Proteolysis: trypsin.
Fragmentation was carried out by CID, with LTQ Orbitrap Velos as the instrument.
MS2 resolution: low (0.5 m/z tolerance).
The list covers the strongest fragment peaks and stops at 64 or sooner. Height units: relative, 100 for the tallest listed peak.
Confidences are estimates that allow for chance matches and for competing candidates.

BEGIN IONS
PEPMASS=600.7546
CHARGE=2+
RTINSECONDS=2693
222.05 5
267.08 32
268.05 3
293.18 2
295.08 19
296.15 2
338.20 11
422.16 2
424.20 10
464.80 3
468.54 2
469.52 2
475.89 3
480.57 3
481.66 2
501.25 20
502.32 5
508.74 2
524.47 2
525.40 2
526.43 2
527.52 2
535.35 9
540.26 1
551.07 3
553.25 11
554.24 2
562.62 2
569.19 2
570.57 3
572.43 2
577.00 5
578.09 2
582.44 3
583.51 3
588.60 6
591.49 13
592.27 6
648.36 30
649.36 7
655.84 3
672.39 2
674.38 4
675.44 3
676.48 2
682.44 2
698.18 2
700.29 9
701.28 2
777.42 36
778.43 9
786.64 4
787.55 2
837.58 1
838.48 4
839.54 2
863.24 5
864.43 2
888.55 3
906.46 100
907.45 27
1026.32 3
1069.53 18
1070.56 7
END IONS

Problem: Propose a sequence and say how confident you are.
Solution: {"MYEEFYYR": 0.99}

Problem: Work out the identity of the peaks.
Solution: 267.08 [a2], 295.08 [b2], 338.20 [y2], 424.20 [b3], 501.25 [y3], 502.32 [y3 13C], 535.35 [y7++ or b4-H2O], 553.25 [b4], 554.24 [b4 13C], 648.36 [y4], 649.36 [y4 13C], 682.44 [b5-H2O], 700.29 [b5], 701.28 [b5 13C], 777.42 [y5], 778.43 [y5 13C], 863.24 [b6], 864.43 [b6 13C], 888.55 [y6-H2O], 906.46 [y6], 907.45 [y6 13C], 1026.32 [b7], 1069.53 [y7], 1070.56 [y7 13C]

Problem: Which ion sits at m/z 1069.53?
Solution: It is y7 at m/z 1069.53: the last 7 residues (YEEFYYR), charge 1+.